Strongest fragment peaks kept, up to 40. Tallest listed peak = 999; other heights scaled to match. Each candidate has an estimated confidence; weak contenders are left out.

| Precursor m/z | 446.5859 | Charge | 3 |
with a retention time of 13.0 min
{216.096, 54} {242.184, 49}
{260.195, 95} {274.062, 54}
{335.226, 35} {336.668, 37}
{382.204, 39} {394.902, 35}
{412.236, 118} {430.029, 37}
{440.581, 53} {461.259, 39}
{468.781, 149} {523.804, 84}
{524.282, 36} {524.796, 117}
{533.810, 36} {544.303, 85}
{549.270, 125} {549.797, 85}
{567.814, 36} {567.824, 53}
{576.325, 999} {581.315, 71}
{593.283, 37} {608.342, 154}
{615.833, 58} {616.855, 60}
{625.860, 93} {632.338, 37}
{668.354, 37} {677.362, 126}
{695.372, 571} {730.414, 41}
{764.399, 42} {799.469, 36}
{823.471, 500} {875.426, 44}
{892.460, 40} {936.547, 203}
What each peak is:
* 260.195 = y(2) +LK
* 608.342 = y(5) +YGQ
* 695.372 = y(6) +S
* 823.471 = y(7) +K
* 412.236 = y(7)^2
* 936.547 = y(8) +I
* 468.781 = y(8)^2
* 576.325 = y(10)^2 +SQ
* 625.860 = y(11)^2 +V
* 730.414 = b(7)
* 677.362 = y(6)-H2O
* 523.804 = y(9)-H2O^2
* 567.814 = y(10)-NH3^2
* 616.855 = y(11)-H2O^2
* 440.581 = p-H2O^3
* 216.096 = internal-SQ
Candidates:
1. SVSQIKSYGQLK | 99%
PTMs: none; Elemental formula: C59H100N16O19; Explained intensity: 73%; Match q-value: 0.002; Observed mass: 1336.736 Da; Residues whose order the peaks leave open: S3-Q4, Y8-Q10, L11-K12

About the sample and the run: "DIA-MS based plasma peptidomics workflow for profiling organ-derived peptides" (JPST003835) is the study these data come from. The sample was obtained from Mus musculus. The sample: material: muscle; extract: endogenous peptide extract. Note that the peptides were measured with no protease digestion. Note that the instrument was timsTOF HT.